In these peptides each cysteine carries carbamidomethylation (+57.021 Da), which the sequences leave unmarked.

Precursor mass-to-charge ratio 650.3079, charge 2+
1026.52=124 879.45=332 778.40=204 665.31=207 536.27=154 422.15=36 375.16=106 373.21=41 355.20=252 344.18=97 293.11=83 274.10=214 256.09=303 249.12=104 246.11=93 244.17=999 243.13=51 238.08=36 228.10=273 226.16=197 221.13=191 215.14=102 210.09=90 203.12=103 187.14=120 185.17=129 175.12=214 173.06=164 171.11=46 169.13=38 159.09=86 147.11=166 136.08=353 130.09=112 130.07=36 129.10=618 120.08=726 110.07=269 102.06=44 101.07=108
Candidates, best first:
  DGTFTIEYEPK - 0.99
Elemental formula: C59H86N12O21; Calculated monoisotopic mass: 1298.6030 Da; Precursor error: -1.4 ppm; Backbone bonds with an ion: 9 of 10; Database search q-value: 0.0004; Observed mass: 1298.601 Da; Stretches of unproven order: D1-G2
Fragment assignments:
102.06: imm E
120.08: imm F
129.10: y1-18
130.09: y1-17
136.08: imm Y
147.11: y1
173.06: b2
187.14: internal TI-28
215.14: internal TI
221.13: internal TF-28
226.16: y2-18
243.13: internal IE
244.17: y2
246.11: a3
249.12: internal TF
256.09: b3-18
274.10: b3
293.11: internal EY
344.18: internal TIE
355.20: y3-18
373.21: y3
422.15: internal EYE
536.27: y4
665.31: y5
778.40: y6
879.45: y7
1026.52: y8

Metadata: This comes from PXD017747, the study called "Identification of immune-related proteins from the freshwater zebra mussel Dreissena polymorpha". This one is from Dreissena polymorpha. The protein sample was treated with trypsin for digestion. MS instrument: Q Exactive HF.